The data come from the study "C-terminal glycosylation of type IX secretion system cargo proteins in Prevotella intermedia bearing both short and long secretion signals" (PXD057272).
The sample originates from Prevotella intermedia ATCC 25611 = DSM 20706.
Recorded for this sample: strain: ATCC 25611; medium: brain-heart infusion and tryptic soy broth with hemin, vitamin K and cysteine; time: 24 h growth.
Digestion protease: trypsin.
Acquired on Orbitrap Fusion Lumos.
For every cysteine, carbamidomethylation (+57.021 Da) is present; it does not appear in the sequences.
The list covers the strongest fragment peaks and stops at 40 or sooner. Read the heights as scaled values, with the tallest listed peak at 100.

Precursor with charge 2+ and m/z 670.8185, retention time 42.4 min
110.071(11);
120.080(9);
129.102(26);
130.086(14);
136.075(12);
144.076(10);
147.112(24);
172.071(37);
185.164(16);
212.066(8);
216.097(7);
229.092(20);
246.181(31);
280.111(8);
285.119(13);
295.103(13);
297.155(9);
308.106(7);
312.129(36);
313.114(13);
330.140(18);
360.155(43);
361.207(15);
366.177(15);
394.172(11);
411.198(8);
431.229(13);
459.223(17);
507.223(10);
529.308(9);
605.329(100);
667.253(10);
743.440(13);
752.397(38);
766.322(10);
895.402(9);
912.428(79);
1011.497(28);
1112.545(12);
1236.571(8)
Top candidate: NGGTVCFPFDVK
Confidence: almost certain
Other contenders: nothing close
Mods: only the fixed ones
Monoisotopic mass: 1339.6231 Da
Error: -0.5 ppm
Explained intensity: 80%
Bonds covered: 9 of 11
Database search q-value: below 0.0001
Order not fixed by the main ion series: N1-G2, P8-F9
Assignments: Imm-F (120.08), y1-H2O (129.10), y1-NH3 (130.09), a2 (144.08), y1 (147.11), b2 (172.07), b3-NH3 (212.07), internal GGT (216.10), b3 (229.09), y2 (246.18), internal CF-CO (280.11), internal CF (308.11), b4-H2O (312.13), b4-NH3 (313.11), b4 (330.14), internal PFD (360.16), y3 (361.21), b5-H2O (411.20), internal PFDV (459.22), internal FPFD (507.22), y5 (605.33), y6 (752.40), y7-NH3 (895.40), y7 (912.43), y8 (1011.50), y9 (1112.55)